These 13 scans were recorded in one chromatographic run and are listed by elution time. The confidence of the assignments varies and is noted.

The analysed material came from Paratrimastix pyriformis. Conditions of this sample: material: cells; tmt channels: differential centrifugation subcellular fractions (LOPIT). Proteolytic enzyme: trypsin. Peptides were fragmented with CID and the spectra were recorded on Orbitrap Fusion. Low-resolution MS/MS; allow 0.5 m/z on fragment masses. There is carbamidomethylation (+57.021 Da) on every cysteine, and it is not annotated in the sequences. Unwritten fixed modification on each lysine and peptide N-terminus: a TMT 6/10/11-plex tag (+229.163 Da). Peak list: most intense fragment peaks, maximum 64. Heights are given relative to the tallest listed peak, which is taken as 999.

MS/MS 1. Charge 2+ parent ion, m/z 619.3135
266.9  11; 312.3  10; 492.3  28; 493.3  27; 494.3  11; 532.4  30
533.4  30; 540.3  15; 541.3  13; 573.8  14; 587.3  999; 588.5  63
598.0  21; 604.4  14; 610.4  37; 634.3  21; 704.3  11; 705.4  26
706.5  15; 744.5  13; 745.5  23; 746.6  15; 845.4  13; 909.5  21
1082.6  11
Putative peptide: no peptide assigned

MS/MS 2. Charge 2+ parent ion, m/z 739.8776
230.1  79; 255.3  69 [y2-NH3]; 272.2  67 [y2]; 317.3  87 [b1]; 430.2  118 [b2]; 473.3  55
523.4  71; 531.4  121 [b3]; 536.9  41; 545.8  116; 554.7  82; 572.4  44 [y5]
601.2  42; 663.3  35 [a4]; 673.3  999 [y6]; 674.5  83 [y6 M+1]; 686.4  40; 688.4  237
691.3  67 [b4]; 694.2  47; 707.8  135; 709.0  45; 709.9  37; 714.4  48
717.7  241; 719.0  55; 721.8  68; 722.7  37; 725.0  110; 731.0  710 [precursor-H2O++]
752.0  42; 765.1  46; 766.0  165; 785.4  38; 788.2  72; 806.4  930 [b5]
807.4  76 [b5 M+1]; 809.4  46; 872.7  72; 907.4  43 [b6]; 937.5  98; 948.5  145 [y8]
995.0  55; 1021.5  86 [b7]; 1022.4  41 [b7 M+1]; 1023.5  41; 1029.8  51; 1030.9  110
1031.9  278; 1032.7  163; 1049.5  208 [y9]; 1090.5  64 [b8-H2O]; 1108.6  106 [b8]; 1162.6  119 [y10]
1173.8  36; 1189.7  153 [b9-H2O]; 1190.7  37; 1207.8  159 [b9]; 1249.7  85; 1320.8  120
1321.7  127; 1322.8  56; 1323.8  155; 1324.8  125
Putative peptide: SLTCDTNSVPR (prob. 99%)
Formula: C57[13C]4H104N17[15N]O22S | Monoisotopic mass: 1477.7398 Da | Precursor error: +0.6 ppm | Bond coverage: 9 of 10 | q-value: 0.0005 | Protein: Nuclear RNA export factor (PAPYR_4148, A0ABQ8UQD8)

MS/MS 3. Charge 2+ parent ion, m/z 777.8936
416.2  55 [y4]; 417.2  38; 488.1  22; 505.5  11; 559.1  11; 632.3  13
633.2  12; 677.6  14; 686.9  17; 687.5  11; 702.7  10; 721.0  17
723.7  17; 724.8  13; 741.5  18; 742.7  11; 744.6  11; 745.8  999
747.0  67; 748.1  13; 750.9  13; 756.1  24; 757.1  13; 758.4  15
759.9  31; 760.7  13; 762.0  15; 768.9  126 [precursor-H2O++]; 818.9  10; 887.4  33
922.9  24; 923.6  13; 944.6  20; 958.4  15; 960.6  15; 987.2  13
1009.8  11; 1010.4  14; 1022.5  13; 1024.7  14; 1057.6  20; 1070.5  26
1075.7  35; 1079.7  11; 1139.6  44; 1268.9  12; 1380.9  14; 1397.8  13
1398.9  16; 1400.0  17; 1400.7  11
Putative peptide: PAM[Oxidation]SGAYTDIAGR (prob. 75%); or another sequence or form (prob. 25%)

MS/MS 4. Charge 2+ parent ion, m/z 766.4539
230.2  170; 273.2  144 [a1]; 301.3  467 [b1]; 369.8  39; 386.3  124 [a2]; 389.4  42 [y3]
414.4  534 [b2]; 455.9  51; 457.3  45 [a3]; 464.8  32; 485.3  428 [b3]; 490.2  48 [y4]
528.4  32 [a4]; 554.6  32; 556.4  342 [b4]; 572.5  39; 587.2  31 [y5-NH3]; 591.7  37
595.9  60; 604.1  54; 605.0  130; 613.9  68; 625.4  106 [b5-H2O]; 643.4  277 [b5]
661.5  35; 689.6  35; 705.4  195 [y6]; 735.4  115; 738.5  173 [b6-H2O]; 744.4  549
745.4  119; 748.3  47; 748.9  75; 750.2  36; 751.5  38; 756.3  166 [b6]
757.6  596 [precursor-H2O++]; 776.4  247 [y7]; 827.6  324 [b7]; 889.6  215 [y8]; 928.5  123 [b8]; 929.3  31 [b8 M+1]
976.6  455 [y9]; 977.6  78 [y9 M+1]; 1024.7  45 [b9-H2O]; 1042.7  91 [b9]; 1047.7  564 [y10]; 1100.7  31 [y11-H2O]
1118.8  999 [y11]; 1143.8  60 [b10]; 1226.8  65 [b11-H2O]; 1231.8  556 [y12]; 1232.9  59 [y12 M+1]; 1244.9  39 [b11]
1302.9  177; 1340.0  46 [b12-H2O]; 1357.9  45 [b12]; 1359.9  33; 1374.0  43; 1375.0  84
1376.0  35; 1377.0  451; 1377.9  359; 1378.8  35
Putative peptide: AIAASLATNTTLR (prob. 99%)
Formula: C63[13C]4H119N18[15N]O21 | Monoisotopic mass: 1530.8932 Da | Precursor error: +0.0 ppm | Bond coverage: 12 of 12 | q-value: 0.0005 | Protein: Ubiquitinconjugating enzyme subfamily protein (PAPYR_6789, A0ABQ8UK41)

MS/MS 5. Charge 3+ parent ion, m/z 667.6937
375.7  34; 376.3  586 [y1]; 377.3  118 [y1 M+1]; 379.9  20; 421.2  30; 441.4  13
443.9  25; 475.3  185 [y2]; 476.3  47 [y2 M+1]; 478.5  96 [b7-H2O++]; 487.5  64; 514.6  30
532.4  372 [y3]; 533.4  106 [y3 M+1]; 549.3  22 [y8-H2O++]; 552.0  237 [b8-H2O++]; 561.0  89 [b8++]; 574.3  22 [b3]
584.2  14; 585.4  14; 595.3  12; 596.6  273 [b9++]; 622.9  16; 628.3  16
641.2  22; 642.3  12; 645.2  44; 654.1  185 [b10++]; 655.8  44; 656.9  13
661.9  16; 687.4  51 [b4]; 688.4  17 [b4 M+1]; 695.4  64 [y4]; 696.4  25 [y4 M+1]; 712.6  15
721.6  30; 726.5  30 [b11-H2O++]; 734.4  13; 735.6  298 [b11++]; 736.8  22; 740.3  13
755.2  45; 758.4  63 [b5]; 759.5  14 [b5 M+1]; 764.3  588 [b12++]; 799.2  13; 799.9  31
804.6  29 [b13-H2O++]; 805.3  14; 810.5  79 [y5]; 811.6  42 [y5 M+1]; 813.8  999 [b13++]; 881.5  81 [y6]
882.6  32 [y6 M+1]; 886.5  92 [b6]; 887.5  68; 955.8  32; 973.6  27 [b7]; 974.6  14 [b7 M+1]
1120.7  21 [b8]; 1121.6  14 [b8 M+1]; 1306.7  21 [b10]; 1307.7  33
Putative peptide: SEQLAQSFADYGVK (prob. 99%)
Formula: C84[13C]8H143N19[15N]2O28 | Monoisotopic mass: 2000.0621 Da | Precursor error: -1.4 ppm | Bond coverage: 11 of 13 | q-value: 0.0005 | Protein: Glycine-rich RNA binding protein (PAPYR_9071, A0ABQ8U990)

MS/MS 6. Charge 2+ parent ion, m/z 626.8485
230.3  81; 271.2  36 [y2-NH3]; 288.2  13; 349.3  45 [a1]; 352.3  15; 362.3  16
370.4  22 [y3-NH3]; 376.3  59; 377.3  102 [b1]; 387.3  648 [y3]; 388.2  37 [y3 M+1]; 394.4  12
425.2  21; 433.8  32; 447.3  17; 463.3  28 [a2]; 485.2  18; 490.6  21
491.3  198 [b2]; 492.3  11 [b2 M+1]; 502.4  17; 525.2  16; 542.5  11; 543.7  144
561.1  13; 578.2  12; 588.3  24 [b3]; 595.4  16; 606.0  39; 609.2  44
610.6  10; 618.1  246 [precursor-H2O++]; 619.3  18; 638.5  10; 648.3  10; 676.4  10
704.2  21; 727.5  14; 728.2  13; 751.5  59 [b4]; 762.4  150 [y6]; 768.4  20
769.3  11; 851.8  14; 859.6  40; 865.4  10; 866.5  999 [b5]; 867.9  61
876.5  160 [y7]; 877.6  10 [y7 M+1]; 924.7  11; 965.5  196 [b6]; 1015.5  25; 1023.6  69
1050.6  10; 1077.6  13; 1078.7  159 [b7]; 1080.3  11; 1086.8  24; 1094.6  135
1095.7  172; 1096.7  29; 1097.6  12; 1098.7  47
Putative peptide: FNPYDVLR (prob. 99%)
Formula: C56[13C]4H90N13[15N]O15 | Monoisotopic mass: 1251.6815 Da | Precursor error: +0.8 ppm | Bond coverage: 7 of 7 | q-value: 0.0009 | Protein: Uncharacterized protein (PAPYR_10869, A0ABQ8U4Z2)

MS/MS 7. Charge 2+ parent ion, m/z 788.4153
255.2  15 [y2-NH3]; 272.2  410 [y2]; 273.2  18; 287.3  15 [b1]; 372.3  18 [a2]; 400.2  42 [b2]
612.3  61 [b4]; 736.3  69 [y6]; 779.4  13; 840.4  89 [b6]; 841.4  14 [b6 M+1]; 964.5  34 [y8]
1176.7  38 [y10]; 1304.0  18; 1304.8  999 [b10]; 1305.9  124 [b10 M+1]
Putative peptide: GIPDLDSVYDPR (prob. 90%)
Formula: C67[13C]4H111N16[15N]O23 | Monoisotopic mass: 1574.8143 Da | Precursor error: +1.1 ppm | Bond coverage: 5 of 11 | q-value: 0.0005 | Protein: Narbonolide/10-deoxymethynolide synthase PikA1 (PAPYR_8948, A0ABQ8U9J5)

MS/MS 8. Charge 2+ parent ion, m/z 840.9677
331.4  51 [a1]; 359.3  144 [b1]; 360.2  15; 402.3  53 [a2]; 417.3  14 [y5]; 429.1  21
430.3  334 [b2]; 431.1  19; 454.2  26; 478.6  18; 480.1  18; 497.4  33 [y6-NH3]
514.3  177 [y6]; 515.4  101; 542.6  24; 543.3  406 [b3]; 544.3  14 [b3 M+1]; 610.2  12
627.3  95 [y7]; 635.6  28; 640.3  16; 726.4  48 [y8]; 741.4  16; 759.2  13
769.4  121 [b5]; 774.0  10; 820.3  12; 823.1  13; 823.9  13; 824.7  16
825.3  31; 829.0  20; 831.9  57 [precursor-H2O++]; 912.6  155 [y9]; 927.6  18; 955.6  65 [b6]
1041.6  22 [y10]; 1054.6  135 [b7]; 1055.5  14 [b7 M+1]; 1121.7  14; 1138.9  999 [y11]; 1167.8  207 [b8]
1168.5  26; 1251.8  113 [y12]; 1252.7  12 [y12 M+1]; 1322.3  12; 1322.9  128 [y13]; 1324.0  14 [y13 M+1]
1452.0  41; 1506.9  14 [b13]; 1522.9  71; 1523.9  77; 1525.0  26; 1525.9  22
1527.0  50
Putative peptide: EALPEWVLPGGAGR (prob. 99%)
Formula: C74[13C]4H122N19[15N]O21 | Monoisotopic mass: 1679.9198 Da | Precursor error: +0.6 ppm | Bond coverage: 10 of 13 | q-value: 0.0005 | Protein: Vacuolar membrane protease (PAPYR_1051, A0ABQ8UTE9)

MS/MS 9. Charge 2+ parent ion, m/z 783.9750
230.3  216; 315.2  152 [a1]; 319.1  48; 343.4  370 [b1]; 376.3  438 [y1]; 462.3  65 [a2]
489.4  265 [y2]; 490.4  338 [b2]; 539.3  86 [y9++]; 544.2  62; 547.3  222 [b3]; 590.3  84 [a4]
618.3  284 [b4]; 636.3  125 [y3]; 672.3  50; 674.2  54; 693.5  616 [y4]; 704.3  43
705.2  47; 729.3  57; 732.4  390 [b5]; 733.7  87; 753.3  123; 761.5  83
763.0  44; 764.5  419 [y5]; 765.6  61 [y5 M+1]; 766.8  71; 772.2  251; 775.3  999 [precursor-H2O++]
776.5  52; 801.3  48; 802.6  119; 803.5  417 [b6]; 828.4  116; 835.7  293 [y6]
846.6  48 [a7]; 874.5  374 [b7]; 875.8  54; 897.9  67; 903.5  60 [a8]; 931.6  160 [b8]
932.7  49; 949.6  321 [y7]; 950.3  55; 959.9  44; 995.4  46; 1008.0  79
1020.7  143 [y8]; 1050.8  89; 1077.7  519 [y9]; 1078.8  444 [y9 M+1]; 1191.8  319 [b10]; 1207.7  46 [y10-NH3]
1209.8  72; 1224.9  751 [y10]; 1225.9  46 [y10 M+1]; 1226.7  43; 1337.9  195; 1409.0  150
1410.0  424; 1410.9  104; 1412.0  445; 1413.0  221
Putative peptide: LFGANAAGFLK (prob. 99%)
Formula: C69[13C]8H121N15[15N]2O17 | Monoisotopic mass: 1565.9335 Da | Precursor error: +1.2 ppm | Bond coverage: 10 of 10 | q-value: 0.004

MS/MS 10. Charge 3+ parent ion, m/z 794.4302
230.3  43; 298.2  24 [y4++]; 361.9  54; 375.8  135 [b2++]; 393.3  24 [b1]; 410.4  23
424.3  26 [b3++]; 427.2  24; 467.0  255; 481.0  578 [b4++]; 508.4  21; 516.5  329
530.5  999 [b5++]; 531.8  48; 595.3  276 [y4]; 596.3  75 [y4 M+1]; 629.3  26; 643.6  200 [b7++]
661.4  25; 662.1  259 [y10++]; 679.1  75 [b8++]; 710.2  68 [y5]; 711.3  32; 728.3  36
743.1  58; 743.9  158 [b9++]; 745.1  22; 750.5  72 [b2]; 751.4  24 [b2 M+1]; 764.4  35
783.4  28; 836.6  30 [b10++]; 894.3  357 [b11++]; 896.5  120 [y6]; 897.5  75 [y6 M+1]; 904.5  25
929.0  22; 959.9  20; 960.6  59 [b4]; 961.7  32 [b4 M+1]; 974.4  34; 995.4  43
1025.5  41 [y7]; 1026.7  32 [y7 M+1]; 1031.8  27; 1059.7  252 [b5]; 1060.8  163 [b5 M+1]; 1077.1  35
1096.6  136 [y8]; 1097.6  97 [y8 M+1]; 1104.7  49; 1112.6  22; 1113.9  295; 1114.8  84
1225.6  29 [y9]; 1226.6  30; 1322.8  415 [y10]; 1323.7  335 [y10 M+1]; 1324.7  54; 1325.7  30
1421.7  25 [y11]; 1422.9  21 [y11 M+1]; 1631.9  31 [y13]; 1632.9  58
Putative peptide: YKPLVPEAEWDCFLR (prob. 99%)
Formula: C106[13C]8H171N23[15N]2O28S | Monoisotopic mass: 2380.2655 Da | Precursor error: +1.4 ppm | Bond coverage: 11 of 14 | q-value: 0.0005 | Protein: S-adenosyl-L-methionine-dependent methyltransferases superfamily protein (PAPYR_4433, A0ABQ8UN05)

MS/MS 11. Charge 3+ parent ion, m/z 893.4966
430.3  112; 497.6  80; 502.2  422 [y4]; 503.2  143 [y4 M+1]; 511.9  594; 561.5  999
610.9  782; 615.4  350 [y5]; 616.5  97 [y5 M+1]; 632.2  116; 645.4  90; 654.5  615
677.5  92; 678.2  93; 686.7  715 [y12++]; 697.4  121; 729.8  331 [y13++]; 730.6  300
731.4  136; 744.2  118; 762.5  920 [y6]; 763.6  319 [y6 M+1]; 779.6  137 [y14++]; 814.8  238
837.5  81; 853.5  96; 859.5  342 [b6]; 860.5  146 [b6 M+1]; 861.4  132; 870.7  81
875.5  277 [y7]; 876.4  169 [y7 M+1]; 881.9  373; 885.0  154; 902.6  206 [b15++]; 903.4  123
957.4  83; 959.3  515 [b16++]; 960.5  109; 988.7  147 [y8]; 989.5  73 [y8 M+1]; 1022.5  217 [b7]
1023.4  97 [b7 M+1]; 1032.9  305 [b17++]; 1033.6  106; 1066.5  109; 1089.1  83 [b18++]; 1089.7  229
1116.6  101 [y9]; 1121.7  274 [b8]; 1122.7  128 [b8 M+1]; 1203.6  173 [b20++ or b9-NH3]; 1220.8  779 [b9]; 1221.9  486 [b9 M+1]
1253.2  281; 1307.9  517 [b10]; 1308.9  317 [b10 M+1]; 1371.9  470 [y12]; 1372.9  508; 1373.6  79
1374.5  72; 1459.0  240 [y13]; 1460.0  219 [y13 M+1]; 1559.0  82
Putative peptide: ETATVQYVVSPGTQLIFLNNVR (prob. 99%)
Formula: C118[13C]4H197N30[15N]O36 | Monoisotopic mass: 2677.4642 Da | Precursor error: +1.4 ppm | Bond coverage: 11 of 21 | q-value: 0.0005 | Protein: Uncharacterized protein (PAPYR_10625, A0ABQ8UBA2)

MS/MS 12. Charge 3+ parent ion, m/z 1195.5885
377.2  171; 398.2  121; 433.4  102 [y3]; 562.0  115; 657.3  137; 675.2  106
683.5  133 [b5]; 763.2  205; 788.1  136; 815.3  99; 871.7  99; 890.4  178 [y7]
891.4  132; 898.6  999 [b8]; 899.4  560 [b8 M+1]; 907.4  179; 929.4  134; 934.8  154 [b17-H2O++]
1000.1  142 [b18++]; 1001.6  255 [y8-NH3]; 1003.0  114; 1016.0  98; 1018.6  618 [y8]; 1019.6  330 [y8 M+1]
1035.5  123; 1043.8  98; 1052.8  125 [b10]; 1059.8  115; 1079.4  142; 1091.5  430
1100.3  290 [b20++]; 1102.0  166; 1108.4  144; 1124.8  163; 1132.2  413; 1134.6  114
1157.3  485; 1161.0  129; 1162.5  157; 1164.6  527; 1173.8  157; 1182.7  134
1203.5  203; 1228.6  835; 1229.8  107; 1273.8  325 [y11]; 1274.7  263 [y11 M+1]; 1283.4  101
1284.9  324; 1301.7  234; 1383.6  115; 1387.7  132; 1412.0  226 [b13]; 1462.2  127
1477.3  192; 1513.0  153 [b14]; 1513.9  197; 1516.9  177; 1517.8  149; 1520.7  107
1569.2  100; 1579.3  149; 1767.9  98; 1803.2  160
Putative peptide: PALTASGAPGEMVTDEELAEIAAIQQEAEEER (prob. 90%)
Formula: C148[13C]4H247N38[15N]O58S | Monoisotopic mass: 3583.7402 Da | Precursor error: +1.0 ppm | Bond coverage: 11 of 31 | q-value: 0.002 | Protein: Protein HGH1 homolog (PAPYR_3998, A0ABQ8UNR0)

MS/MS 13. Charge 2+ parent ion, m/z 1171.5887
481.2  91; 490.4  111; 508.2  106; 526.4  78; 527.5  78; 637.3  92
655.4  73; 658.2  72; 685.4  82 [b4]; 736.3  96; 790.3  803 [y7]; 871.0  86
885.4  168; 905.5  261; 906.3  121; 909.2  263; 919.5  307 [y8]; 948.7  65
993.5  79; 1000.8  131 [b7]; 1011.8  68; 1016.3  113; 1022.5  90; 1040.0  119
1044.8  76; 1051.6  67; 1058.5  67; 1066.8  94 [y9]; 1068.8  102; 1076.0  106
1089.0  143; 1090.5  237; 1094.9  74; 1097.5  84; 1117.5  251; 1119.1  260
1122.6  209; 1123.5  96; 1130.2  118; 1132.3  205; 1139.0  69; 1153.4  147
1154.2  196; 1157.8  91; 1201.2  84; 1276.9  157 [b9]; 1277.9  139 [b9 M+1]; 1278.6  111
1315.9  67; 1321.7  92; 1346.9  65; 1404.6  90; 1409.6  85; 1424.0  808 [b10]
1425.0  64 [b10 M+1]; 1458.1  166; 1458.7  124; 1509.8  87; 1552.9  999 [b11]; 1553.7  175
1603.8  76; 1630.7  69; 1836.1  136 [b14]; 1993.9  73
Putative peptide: VEQVSLDYLFEPGEELVM[Oxidation] (prob. 90%)
Formula: C103[13C]4H165N20[15N]O35S | Monoisotopic mass: 2341.1602 Da | Precursor error: +1.1 ppm | Bond coverage: 6 of 17 | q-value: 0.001 | Protein: C2H2-type domain-containing protein (PAPYR_4384, A0ABQ8UMF1)